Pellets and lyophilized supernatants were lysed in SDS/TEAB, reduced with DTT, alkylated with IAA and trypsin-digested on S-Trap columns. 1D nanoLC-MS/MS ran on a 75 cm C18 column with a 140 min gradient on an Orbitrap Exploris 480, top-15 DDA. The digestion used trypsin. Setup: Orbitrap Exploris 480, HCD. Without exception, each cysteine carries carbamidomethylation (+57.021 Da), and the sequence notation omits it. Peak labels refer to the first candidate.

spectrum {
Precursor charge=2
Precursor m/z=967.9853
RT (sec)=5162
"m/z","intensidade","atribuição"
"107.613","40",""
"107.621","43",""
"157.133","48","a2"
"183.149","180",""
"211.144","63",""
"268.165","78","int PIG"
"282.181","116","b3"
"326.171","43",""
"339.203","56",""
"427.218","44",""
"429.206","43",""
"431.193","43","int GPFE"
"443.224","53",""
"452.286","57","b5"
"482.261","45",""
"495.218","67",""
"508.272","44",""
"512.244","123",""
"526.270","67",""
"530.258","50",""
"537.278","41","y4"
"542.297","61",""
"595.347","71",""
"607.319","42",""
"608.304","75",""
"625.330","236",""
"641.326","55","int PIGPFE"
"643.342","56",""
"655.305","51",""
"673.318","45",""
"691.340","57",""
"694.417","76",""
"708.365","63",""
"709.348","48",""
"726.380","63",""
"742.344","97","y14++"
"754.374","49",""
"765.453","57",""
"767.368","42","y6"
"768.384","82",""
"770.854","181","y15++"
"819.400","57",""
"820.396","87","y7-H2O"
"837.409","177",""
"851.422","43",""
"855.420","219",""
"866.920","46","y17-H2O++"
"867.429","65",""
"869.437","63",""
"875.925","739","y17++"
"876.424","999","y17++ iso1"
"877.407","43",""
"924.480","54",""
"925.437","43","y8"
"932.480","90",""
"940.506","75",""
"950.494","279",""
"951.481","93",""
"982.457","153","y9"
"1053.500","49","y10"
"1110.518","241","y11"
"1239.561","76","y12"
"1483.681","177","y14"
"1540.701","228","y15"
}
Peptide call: ALPIGPFEGAGSATESFQR
Match probability: 0.99
PTMs: none; Elemental formula: C86H131N23O28; Explained intensity: 52%; Bonds covered: 11 of 18; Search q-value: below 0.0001; Observed mass: 1933.956 Da; Order not fixed by the main ion series: A1-L2, P6-F7, S12-A13, T14-E15, S16-R19